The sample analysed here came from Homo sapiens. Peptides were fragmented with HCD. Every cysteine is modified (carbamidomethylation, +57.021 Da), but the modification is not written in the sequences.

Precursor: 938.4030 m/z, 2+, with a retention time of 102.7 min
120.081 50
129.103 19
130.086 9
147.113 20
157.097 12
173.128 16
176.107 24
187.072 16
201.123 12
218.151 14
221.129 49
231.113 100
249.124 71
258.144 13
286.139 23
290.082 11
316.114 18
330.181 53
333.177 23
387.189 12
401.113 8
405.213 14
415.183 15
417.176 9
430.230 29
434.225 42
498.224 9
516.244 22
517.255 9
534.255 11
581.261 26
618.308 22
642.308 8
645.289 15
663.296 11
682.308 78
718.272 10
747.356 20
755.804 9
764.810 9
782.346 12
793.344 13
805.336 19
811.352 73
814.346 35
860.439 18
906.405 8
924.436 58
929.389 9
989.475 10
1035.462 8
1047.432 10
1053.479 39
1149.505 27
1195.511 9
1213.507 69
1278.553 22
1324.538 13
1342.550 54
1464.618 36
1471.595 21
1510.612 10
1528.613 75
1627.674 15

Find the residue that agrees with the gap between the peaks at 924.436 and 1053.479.
The match is glutamate (E): gap 129.043, residue mass 129.043.

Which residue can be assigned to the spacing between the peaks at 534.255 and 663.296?
For a gap of 129.041, the match is glutamate (E), with residue mass 129.043.

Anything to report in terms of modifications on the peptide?
Yes. The peptide carries the following: oxidation on M12.

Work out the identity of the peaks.
147.113: y1
333.177: y3
434.225: y4
581.261: y5
682.308: y6
811.352: y7
924.436: y8
1053.479: y9
1213.507: y10
1342.550: y11
1471.595: y12
1528.613: y13
764.810: y13 2+
1627.674: y14
814.346: y14 2+
249.124: b2
405.213: b4
534.255: b5
663.296: b6
129.103: y1-H2O
130.086: y1-NH3
258.144: y2-H2O
618.308: y6-CH4SO
747.356: y7-CH4SO
793.344: y7-H2O
860.439: y8-CH4SO
989.475: y9-CH4SO
1035.462: y9-H2O
1149.505: y10-CH4SO
1278.553: y11-CH4SO
1324.538: y11-H2O
1464.618: y13-CH4SO
1510.612: y13-H2O
755.804: y13-H2O 2+
782.346: y14-CH4SO 2+
805.336: y14-H2O 2+
231.113: b2-H2O
330.181: b3-H2O
516.244: b5-H2O
645.289: b6-H2O
221.129: a2
906.405: precursor-CH4SO 2+
157.097: VG internal
173.128: TV-CO internal
187.072: GE internal
201.123: TV internal
286.139: VGE internal
290.082: EC internal
316.114: GEE internal
387.189: TVGE internal
415.183: VGEE internal
120.081: Imm-F

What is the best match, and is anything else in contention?
1. FTVGEECELETM[Oxidation]TGEK (confidence 0.99)

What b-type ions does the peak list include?
b2, b4, b5 and b6.

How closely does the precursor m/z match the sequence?
Calculation gives m/z 938.4030, hence an error of 0.0 ppm.

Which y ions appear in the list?
y1, y3, y4, y5, y6, y7, y8, y9, y10, y11, y12, y13 and y14.

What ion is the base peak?
m/z 231.113 = b2-H2O; the first 2 residues (FT), charge 1+ after loss of water.